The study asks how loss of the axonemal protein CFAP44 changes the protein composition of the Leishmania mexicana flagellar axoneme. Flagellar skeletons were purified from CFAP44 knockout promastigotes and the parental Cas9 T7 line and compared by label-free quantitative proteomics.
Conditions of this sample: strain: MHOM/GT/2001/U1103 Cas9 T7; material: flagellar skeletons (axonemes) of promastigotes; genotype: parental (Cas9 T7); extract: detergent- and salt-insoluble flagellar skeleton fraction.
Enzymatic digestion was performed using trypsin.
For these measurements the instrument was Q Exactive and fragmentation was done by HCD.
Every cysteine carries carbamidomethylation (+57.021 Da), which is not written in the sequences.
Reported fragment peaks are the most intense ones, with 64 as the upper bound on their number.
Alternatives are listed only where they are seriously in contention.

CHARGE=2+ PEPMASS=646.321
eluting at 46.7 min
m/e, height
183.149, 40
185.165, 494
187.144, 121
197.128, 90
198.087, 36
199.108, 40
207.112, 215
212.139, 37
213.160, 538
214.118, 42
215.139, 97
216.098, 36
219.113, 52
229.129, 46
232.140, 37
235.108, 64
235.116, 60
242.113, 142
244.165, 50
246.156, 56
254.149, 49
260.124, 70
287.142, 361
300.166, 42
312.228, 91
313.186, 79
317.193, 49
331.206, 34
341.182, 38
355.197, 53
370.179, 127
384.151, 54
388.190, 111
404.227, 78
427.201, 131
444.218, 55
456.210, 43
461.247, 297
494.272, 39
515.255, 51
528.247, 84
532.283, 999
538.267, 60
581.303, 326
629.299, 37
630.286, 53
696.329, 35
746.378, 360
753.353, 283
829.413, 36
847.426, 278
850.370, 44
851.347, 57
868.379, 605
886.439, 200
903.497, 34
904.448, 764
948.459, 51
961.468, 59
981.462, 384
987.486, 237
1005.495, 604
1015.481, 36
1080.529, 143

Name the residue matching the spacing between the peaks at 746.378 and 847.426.
The difference is 101.048, which corresponds to threonine (T), residue mass 101.048.

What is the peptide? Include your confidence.
[Acetyl]-MITGTVDAGSAAR
Estimated probability: 99%

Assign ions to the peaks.
532.28 is y6, 904.45 is y10, 1005.50 is y11, 287.14 is b2, 746.38 is y8, 461.25 is y5, 847.43 is y9, 987.49 is y11-H2O, 886.44 is y10-H2O, 242.11 is int TGT-H2O, 427.20 is b4-H2O, 370.18 is b3-H2O, 187.14 is int IT-CO, 388.19 is b3, 215.14 is int IT, 197.13 is int IT-H2O, 528.25 is b5-H2O, 404.23 is y4, 260.12 is int TGT, 246.16 is y2, 444.22 is y5-NH3, 630.29 is y7-NH3, 515.26 is y6-NH3, 317.19 is y3, 229.13 is y2-NH3, 300.17 is y3-NH3, 629.30 is y7-H2O, 216.10 is int AGS, 198.09 is int AGS-H2O, 829.41 is y9-H2O

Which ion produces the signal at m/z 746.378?
Peak m/z 746.378 -> y8: the last 8 residues (VDAGSAAR), charge 1+.

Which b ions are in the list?
b2 and b3.